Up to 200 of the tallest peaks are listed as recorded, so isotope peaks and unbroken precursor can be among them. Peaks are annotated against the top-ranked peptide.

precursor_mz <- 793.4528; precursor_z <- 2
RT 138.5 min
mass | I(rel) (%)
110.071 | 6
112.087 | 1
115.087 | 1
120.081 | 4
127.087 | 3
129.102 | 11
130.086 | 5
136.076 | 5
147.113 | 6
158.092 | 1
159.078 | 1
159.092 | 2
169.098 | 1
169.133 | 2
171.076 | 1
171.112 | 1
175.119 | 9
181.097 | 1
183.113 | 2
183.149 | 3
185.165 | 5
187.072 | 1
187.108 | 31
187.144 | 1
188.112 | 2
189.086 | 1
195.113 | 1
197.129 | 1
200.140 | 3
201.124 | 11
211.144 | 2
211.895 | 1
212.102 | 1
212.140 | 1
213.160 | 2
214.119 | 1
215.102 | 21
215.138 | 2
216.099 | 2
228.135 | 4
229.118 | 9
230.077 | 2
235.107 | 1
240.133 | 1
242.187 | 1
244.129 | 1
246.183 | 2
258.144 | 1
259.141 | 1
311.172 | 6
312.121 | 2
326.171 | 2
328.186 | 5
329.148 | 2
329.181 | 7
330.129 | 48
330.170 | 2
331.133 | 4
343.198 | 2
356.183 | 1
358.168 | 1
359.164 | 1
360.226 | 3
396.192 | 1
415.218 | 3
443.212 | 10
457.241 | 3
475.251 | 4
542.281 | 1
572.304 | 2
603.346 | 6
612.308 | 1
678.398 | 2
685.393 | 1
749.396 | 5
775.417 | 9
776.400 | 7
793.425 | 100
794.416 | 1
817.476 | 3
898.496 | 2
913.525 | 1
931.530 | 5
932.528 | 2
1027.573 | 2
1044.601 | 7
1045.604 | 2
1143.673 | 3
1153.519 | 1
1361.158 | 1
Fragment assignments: 147.113 is y1 +K | 246.183 is y2 +V | 360.226 is y3 +N | 475.251 is y4 +D | 603.346 is y5 +K | 817.476 is y7 +TI | 1044.601 is y9 +LN | 1143.673 is y10 +V | 215.102 is b2 +DV | 330.129 is b3 +D | 443.212 is b4 +L | 542.281 is b5 +V | 129.102 is y1-H2O | 130.086 is y1-NH3 | 343.198 is y3-NH3 | 457.241 is y4-H2O | 1027.573 is y9-NH3 | 312.121 is b3-H2O | 187.108 is a2 | 415.218 is a4 | 185.165 is int(LV-CO) | 187.144 is int(TI-CO) | 197.129 is int(TI-H2O) | 200.140 is int(LN-CO) | 201.124 is int(DL-CO) | 213.160 is int(LV) | 214.119 is int(NV) | 215.138 is int(TI) | 216.099 is int(NT) | 228.135 is int(LN) | 229.118 is int(DL) | 230.077 is int(DN) | 242.187 is int(IK) | 244.129 is int(KD) | 311.172 is int(LNT-H2O) | 328.186 is int(VDL) | 329.148 is int(DNV) | 329.181 is int(LNT) | 188.112 is a2 13C | 331.133 is b3 13C | 1045.604 is y9 13C
Likeliest peptide: DVDLVLNTIKDNVK (99%)
Formula: C69H120N18O24; Mass error: +11.8 ppm; Share of listed intensity explained: 55%

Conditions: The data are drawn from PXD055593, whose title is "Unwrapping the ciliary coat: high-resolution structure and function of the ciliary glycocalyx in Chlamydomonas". In terms of species, the sample is from Chlamydomonas reinhardtii. Sample details: strain: M32; genotype: wild type; material: isolated cilia. The proteins underwent trypsin digestion. Which instrument and fragmentation? Q Exactive HF and HCD.